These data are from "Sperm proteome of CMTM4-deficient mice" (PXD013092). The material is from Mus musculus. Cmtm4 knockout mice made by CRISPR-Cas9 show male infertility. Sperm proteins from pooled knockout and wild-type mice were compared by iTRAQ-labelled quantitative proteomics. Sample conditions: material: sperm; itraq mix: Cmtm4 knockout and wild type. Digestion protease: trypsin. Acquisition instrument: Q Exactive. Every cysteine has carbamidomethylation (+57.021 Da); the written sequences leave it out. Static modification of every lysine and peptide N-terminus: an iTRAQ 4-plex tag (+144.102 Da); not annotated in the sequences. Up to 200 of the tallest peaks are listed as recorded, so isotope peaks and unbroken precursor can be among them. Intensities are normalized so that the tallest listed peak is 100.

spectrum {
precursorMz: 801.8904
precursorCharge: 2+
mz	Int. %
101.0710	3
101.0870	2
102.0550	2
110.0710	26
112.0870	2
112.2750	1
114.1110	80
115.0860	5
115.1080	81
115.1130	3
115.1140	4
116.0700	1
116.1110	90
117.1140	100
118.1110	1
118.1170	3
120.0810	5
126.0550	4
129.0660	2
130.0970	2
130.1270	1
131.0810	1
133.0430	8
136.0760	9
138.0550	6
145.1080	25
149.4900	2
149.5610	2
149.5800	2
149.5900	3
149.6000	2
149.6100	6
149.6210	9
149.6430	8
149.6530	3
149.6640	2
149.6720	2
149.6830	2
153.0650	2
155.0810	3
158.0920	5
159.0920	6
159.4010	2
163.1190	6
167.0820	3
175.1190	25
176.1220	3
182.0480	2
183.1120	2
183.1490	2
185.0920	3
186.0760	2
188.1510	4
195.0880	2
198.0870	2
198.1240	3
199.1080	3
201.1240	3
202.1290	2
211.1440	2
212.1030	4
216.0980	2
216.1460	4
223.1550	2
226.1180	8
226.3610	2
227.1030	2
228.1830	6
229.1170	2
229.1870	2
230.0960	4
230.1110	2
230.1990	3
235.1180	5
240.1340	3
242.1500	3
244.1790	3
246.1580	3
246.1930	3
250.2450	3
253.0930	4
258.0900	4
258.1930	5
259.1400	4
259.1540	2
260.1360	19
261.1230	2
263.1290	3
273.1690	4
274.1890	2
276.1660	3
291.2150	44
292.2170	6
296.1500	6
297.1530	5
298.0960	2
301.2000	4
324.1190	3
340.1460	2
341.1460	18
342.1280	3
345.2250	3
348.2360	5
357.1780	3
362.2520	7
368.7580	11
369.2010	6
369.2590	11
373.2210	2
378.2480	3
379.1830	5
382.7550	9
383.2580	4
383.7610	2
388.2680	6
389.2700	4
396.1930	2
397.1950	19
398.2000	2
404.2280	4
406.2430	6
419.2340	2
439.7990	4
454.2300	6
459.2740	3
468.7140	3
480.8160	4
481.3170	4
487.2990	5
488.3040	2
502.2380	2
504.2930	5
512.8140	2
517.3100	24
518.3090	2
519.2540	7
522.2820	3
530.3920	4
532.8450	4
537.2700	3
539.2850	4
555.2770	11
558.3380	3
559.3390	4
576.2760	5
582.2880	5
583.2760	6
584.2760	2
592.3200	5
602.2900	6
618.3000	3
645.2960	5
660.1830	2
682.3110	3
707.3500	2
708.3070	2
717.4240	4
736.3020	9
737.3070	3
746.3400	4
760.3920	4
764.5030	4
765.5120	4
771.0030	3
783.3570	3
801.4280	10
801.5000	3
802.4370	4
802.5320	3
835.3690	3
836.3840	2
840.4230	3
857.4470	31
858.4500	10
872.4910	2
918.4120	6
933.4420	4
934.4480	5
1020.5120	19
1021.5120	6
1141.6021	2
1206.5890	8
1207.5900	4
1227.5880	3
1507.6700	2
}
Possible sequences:
* DHWYPQDLQTR - secure, 99%
Chemical formula: C69[13C]3H103N20[15N]O21
Matched intensity: 55%
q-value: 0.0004
Precursor neutral mass: 1601.766 Da
Order taken from the database: Q6-D7
Labelled peaks: 117.1140 [tag reporter] | 116.1110 [tag reporter] | 115.1080 [tag reporter] | 114.1110 [tag reporter] | 857.4470 [y7] | 110.0710 [imm H] | 175.1190 [y1] | 145.1080 [cleaved tag] | 517.3100 [y4] | 260.1360 [b1] | 397.1950 [b2] | 1020.5120 [y8] | 341.1460 [internal PQD] | 555.2770 [a3] | 858.4500 [y7 M+1] | 136.0760 [imm Y] | 1206.5890 [y9] | 1021.5120 [y8 M+1] | 159.0920 [imm W] | 454.2300 [internal PQDL] | 583.2760 [b3] | 369.2010 [a2] | 379.1830 [b2-H2O] | 158.0920 [y1-NH3] | 582.2880 [internal PQDLQ] | 404.2280 [y3] | 115.1140 [tag reporter] | 746.3400 [b4] | 259.1400 [y2-NH3] | 760.3920 [y6] | 1207.5900 [y9 M+1] | 840.4230 [y7-NH3] | 118.1170 [tag reporter M+1] | 115.1130 [tag reporter] | 276.1660 [y2] | 176.1220 [y1 M+1] | 357.1780 [internal QDL] | 101.0710 [imm Q] | 584.2760 [b3 M+1] | 518.3090 [y4 M+1] | 398.2000 [b2 M+1] | 112.0870 [imm R-NH3]